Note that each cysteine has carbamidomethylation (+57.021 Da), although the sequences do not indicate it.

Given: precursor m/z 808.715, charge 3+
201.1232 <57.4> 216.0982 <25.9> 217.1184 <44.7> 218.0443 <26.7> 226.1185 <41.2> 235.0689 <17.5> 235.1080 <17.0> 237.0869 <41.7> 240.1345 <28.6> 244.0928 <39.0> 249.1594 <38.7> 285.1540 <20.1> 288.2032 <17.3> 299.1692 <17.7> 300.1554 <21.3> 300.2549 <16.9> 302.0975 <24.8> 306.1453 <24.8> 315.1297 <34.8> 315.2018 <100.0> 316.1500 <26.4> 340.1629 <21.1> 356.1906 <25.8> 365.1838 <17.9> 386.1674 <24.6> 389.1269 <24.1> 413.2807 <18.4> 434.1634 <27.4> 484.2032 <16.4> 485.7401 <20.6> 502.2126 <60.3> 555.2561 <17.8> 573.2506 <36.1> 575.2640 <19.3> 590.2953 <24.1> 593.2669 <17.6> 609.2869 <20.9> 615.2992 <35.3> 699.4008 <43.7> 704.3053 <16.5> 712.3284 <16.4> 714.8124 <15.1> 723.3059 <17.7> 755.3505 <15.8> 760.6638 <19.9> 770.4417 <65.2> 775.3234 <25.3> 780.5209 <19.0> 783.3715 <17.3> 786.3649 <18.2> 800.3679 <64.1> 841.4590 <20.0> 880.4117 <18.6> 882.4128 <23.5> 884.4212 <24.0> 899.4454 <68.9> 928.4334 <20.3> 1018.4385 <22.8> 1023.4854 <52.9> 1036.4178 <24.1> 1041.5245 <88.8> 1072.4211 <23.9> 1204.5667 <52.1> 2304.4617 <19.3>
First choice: LSDADIANVAAYIADQAENNKW[Dioxidation] (0.55); other (0.45)
Neutral mass: 2423.123 Da
Assigned peaks:
201.1232 <57.4>(b2) 216.0982 <25.9>(?) 217.1184 <44.7>(?) 218.0443 <26.7>(?) 226.1185 <41.2>(?) 235.0689 <17.5>(?) 235.1080 <17.0>(?) 237.0869 <41.7>(y1) 240.1345 <28.6>(?) 244.0928 <39.0>(?) 249.1594 <38.7>(?) 285.1540 <20.1>(internal ANV) 288.2032 <17.3>(?) 299.1692 <17.7>(internal IAN) 300.1554 <21.3>(internal ADI) 300.2549 <16.9>(?) 302.0975 <24.8>(internal DAD) 306.1453 <24.8>(internal AAY) 315.1297 <34.8>(internal ADQ) 315.2018 <100.0>(?) 316.1500 <26.4>(b3) 340.1629 <21.1>(?) 356.1906 <25.8>(internal ANVA) 365.1838 <17.9>(y2) 386.1674 <24.6>(internal ADQA) 389.1269 <24.1>(internal SDAD) 413.2807 <18.4>(?) 434.1634 <27.4>(?) 484.2032 <16.4>(b5-H2O) 485.7401 <20.6>(?) 502.2126 <60.3>(b5) 555.2561 <17.8>(?) 573.2506 <36.1>(?) 575.2640 <19.3>(?) 590.2953 <24.1>(?) 593.2669 <17.6>(y4) 609.2869 <20.9>(?) 615.2992 <35.3>(b6) 699.4008 <43.7>(?) 704.3053 <16.5>(y5-H2O) 712.3284 <16.4>(?) 714.8124 <15.1>(?) 723.3059 <17.7>(?) 755.3505 <15.8>(?) 760.6638 <19.9>(?) 770.4417 <65.2>(?) 775.3234 <25.3>(y6-H2O) 780.5209 <19.0>(?) 783.3715 <17.3>(?) 786.3649 <18.2>(?) 800.3679 <64.1>(b8) 841.4590 <20.0>(?) 880.4117 <18.6>(?) 882.4128 <23.5>(b9-NH3) 884.4212 <24.0>(?) 899.4454 <68.9>(b9) 928.4334 <20.3>(?) 1018.4385 <22.8>(?) 1023.4854 <52.9>(?) 1036.4178 <24.1>(y8) 1041.5245 <88.8>(b11) 1072.4211 <23.9>(?) 1204.5667 <52.1>(b12) 2304.4617 <19.3>(?)

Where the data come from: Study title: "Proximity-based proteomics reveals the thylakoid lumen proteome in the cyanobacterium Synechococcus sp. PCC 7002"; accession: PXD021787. The study's record names Synechococcus sp. and Picosynechococcus sp. PCC 7002. The sample: strain: PCC 7002; material: cells; medium: A+ medium, 37 °C, continuous light; treatment: biotin-phenol 2.5 mM 30 min then H2O2 10 mM 1 min (APEX2 labelling); extract: streptavidin enrichment of biotinylated proteins, on-bead trypsin digest. Peptides were generated by digestion with trypsin. Acquisition instrument: Q Exactive HF-X. These are deconvoluted peaks, so an ion of higher charge, the precursor included, can appear at its 1+ m/z.